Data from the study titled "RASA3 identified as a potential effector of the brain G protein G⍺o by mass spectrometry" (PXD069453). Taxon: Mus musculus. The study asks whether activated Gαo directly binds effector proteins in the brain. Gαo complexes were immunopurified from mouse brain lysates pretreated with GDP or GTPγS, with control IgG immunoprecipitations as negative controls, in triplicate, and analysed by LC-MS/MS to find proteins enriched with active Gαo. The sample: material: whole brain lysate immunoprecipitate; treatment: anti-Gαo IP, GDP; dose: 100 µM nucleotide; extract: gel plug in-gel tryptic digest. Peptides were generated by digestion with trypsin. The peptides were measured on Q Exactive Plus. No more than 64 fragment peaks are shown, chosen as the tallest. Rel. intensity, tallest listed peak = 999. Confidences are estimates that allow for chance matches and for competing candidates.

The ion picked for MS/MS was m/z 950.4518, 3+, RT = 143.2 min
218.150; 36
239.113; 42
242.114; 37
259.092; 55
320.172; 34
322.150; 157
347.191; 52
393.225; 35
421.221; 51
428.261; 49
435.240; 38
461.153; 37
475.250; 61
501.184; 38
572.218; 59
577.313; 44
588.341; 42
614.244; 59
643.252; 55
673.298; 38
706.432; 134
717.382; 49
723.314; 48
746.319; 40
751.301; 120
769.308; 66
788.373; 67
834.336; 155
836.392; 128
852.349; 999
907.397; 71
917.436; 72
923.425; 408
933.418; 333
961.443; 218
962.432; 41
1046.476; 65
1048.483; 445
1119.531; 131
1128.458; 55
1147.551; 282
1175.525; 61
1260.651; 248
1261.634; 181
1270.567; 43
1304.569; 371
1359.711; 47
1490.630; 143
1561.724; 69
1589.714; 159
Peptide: SSQSERELEEEWVIVSDEEIQEAK, 99%
PTMs: none; Theoretical neutral mass: 2848.3250 Da; Precursor error: +3.0 ppm; Share of listed intensity explained: 39%; Bonds covered: 14 of 23; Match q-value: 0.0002; Species: Mus musculus; Order not shown by the fragments: S1-L8, D17-E18, A23-K24
Ions assigned:
y9	1048.483
b11	1304.569
y10	1147.551
y11	1260.651
y8	961.443
b13	1589.714
b12	1490.630
b8	917.436
a13	1561.724
b9	1046.476
b10	1175.525
y4	475.250
y3	347.191
y6	717.382
y12	1359.711
y5	588.341
int. SDEE	461.153
y2	218.150